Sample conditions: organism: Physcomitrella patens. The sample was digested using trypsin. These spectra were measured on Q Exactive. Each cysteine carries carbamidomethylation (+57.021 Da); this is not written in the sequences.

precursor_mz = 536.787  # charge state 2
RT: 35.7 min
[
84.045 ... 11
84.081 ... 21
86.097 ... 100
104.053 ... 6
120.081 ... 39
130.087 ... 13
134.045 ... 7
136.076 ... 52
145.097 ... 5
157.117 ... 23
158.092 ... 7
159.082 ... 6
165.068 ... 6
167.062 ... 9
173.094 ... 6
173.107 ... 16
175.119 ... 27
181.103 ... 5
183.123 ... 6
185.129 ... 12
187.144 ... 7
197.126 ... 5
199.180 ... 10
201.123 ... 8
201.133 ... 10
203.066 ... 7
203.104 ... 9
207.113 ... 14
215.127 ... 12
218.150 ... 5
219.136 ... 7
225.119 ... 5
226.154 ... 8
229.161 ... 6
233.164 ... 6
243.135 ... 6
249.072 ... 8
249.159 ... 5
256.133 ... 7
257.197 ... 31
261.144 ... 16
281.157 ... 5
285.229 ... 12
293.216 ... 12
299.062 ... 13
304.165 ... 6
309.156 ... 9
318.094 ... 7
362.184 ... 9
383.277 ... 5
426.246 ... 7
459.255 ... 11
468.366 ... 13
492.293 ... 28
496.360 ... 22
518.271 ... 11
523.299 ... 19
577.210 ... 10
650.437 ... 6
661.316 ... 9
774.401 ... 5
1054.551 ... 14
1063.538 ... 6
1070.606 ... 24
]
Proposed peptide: LRLLPGSSDD
Confidence in the match: confident, 99%
Alternative assignments: none close
Mods: none
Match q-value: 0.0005
From protein: Rhodanese domain-containing protein (LOC112279044, A0A2K1L285)
Location: 410-419
Residues the ladder does not order: L1-L3, P5-G6
Fragment annotation: immonium L/I at 86.097, b4 at 496.360, a4 at 468.366, y6 at 577.210, y2 at 249.072, y1 at 134.045, y3-H2O at 318.094, b6 at 650.437, b3 at 383.277